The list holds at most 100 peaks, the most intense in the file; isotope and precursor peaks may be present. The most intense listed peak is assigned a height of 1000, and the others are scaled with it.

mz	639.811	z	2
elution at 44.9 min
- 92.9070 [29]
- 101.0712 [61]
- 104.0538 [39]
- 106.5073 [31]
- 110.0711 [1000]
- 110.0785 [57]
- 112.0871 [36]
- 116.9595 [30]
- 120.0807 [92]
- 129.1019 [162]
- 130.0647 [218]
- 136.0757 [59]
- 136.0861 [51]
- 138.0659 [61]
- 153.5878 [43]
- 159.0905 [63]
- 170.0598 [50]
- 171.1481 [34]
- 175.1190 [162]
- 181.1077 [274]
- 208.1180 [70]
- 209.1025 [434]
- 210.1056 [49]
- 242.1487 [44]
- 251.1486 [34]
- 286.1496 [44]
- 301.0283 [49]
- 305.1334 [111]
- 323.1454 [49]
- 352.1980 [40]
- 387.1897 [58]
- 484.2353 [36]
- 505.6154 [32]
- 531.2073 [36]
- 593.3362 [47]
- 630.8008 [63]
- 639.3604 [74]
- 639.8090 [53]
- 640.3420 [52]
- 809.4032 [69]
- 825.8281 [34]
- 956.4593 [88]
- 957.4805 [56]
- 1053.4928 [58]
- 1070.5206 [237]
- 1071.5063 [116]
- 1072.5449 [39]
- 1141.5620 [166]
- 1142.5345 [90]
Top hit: HANFSEAIFSR, probability 99%
Mods: none
Molecular formula: C57H83N17O17
Calculated mass: 1277.6153 Da
Explained intensity: 59%
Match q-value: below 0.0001
Measured neutral mass: 1277.607 Da
Residues the ladder does not order: S5-E6, A7-S10
Fragment ions: 110.0711 [immonium H]; 209.1025 [b2]; 181.1077 [a2]; 1070.5206 [y9]; 1141.5620 [y10]; 175.1190 [y1]; 305.1334 [b3-18]; 120.0807 [immonium F]; 809.4032 [y7]; 630.8008 [p-18^2]; 1053.4928 [y9-17]; 639.8090 [p^2]; 323.1454 [b3]; 210.1056 [b2 iso1]; 593.3362 [y5]; 112.0871 [immonium R-17]

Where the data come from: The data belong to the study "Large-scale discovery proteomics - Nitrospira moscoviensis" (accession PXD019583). Species sampled: Nitrospira moscoviensis. Sample details: run type: fraction series; strain: M-1; genome: NZ_CP011801.1; material: cells; medium: NOB mineral salts medium with nitrite; setting: membrane bioreactor, steady state; extract: soluble protein fraction, high pH reversed-phase fractionated; fraction: high pH fraction 6. Digestion protease: trypsin. The instrument used was Q Exactive.